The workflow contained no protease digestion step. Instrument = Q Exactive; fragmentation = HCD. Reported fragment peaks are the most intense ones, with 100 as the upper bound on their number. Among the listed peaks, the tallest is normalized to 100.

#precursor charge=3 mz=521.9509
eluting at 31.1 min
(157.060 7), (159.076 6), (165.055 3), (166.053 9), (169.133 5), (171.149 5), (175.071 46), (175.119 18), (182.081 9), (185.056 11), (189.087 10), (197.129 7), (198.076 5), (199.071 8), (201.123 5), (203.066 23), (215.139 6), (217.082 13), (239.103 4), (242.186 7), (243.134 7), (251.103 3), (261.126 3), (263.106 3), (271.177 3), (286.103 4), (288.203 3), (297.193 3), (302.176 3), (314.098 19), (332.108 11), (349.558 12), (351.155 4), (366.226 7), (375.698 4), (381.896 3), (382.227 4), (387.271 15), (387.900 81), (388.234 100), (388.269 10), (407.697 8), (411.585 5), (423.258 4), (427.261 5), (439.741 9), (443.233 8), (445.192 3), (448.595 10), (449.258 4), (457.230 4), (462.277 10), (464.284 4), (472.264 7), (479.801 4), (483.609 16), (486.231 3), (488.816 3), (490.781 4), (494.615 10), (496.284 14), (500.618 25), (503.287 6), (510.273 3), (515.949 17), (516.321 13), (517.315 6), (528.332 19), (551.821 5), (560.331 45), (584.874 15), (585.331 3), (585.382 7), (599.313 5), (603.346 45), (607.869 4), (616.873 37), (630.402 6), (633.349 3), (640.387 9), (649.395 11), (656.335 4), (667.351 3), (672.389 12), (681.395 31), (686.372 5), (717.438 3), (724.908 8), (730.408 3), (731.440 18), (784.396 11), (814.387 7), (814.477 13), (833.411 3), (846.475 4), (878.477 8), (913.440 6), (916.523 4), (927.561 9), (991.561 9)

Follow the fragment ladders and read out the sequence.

Precursor m/z = 521.9509, charge = 3+, neutral mass = 1562.831 Da.

With water plus a proton (19.018) as the starting point, the y ladder from the C-terminus reads:
y1 175.119: +156.101 = R
y2 288.203: +113.084 = L/I
y3 387.271: +99.068 = V
y5 603.346: +216.075 = a gap that could be C + L/I, or D + T, or E + S
y6 731.440: +128.094 = K
y7 878.477: +147.037 = M(+15.99)
y8 991.561: +113.084 = L/I
Interval from the last y ion to the full peptide (MH+): 572.28 = residues left unassigned

b-ion ladder, read starting at the N-terminus, from a single proton (1.007):
b2 203.066: +202.059 = a gap that could be A + M, or C + V, or D + S
b3 332.108: +129.042 = E
b4 445.192: +113.084 = L/I
b6 686.372: +241.180 = a gap that could be K + L/I
b7 833.411: +147.039 = M(+15.99)

b 445.192 plus y 991.561 differs from the neutral mass plus two protons by 128.09 = K

These steps get as far as <202.059>ELKLM[+15.9949]K<216.075>VLR, leaving the gaps open. Any L could be I.

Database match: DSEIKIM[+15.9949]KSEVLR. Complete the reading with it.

The gap of 202.059 is DS, calculated 202.059.
The gap of 216.075 is SE, calculated 216.075.
Whole peptide: calculated 1562.834 Da, measured 1562.831.

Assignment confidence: high
Peak identities:
y1 175.12
y2 288.20
y3 387.27
y5 603.35
y5++ 302.18
y6 731.44
y6++ 366.23
y7 878.48
y7++ 439.74
y8 991.56
y8++ 496.28
y9++ 560.33
y10++ 616.87
y10+++ 411.59
y11++ 681.40
y12++ 724.91
y12+++ 483.61
b2 203.07
b3 332.11
b4 445.19
b6 686.37
b7 833.41
y2-NH3 271.18
y5-H2O 585.33
y7-CH4SO 814.48
y8-CH4SO 927.56
y8-CH4SO++ 464.28
y9-CH4SO++ 528.33
y9-NH3++ 551.82
y10-CH4SO++ 584.87
y10-H2O++ 607.87
y11-CH4SO++ 649.40
y11-H2O++ 672.39
b2-H2O 185.06
b3-H2O 314.10
a2 175.07
precursor-CH4SO+++ 500.62
precursor-H2O+++ 515.95
internal-SE-CO 189.09
internal-SE-H2O 199.07
internal-EI-CO 215.14
internal-SE 217.08
internal-IK 242.19
internal-EI 243.13
internal-IM[+15.9949] 261.13
internal-KIM[+15.9949]K 517.32